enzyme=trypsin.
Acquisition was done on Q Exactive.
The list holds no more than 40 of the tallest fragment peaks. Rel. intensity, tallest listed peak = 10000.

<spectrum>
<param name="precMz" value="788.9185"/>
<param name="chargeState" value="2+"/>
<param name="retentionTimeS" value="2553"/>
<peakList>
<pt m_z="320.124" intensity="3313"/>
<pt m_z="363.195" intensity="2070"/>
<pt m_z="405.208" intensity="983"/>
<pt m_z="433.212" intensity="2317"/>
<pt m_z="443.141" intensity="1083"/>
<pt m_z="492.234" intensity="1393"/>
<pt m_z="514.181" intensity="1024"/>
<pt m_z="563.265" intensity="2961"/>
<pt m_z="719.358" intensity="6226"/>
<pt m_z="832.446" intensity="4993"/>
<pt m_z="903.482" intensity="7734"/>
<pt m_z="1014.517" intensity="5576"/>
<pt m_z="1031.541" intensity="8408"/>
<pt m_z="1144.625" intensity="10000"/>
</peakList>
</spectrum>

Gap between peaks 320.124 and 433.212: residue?
It works out to 113.088, which fits leucine or isoleucine (L/I) (residue mass 113.084).

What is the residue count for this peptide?
15 amino acid residues.

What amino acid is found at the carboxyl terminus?
K, lysine.

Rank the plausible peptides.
{"TSMLLQALGVAESEK": "very strong"}

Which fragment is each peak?
1144.625 = y11; 1031.541 = y10; 903.482 = y9; 719.358 = y7; 1014.517 = y10-NH3; 832.446 = y8; 320.124 = b3; 563.265 = y5; 433.212 = b4; 363.195 = y3; 492.234 = y4

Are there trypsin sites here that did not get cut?
The peptide contains none.